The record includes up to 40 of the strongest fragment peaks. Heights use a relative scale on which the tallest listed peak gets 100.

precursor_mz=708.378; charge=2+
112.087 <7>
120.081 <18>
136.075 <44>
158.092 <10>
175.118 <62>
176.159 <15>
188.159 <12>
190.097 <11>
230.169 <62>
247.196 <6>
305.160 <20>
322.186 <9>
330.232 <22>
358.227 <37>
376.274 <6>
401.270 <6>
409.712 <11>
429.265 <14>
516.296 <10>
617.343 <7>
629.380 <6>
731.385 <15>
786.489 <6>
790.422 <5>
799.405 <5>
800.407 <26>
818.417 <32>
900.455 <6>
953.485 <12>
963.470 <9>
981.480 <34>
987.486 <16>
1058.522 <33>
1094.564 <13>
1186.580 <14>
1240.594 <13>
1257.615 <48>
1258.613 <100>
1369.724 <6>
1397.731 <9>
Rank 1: (+229.16)-QASTNSYIFR
How sure: 99%
Not ruled out: none
Formula: C60[13C]4H99N16[15N]O19 | Bonds covered: 9 of 9 | Measured neutral mass: 1414.741 Da | Residues whose order the peaks leave open: none
Identified fragments:
- 112.087: imm. R-NH3
- 120.081: imm. F
- 136.075: imm. Y
- 158.092: y1-NH3
- 175.118: y1
- 230.169: intact tag
- 305.160: y2-NH3
- 322.186: y2
- 330.232: a1
- 358.227: b1
- 401.270: a2
- 429.265: b2
- 516.296: b3
- 617.343: b4
- 731.385: b5
- 790.422: a6
- 799.405: y6
- 800.407: b6-H2O
- 818.417: b6
- 900.455: y7
- 953.485: a7
- 963.470: b7-H2O
- 981.480: b7
- 987.486: y8
- 1058.522: y9
- 1094.564: b8

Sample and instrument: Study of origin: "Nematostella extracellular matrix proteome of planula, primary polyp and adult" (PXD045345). Sample species: Nematostella vectensis. The sample: material: decellularized mesoglea (extracellular matrix). The digest was prepared with trypsin. Note that the instrument was Q Exactive.